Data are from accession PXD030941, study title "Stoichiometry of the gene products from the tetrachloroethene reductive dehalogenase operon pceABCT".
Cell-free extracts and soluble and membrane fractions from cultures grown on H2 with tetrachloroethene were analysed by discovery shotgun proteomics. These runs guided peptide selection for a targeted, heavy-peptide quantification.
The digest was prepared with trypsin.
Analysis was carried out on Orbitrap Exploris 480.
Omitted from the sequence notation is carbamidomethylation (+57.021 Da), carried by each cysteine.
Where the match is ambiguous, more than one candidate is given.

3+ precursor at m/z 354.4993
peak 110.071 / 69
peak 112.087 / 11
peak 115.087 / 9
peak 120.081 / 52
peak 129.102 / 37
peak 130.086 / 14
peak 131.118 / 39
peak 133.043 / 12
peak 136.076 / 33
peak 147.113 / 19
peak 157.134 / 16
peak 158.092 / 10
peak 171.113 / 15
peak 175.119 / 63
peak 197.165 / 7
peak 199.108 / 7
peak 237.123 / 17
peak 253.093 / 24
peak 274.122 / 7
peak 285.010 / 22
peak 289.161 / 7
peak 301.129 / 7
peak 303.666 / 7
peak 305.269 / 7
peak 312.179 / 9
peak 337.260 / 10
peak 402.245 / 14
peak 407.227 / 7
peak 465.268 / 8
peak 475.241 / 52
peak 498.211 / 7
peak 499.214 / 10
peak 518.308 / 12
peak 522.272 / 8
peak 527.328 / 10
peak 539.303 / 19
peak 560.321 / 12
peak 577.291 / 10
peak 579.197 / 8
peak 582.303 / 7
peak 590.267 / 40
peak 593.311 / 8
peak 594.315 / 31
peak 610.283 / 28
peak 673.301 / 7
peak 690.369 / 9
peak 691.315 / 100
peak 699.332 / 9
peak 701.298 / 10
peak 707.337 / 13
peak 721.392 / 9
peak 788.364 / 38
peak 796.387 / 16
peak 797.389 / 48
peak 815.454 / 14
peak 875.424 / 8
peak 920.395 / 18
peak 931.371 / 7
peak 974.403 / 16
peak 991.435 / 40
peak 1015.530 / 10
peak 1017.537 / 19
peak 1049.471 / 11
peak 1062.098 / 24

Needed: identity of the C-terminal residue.
R, arginine.

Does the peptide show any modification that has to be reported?
None.

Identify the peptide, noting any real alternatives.
LCPTDYHR
Match probability: 0.99

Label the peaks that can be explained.
110.07: H immonium, 112.09: R-NH3 immonium, 133.04: C(cam) immonium, 136.08: Y immonium, 158.09: y1-NH3, 175.12: y1, 274.12: b2, 312.18: y2, 475.24: y3, 590.27: y4, 673.30: y5-H2O, 691.32: y5, 788.36: y6, 931.37: y7-NH3
Probable co-eluting peptide: VTYHDPCHLNR (4+, m/z 353.67): 289.16: y2, 402.25: y3, 539.30: y4, 699.33: y5, 796.39: y6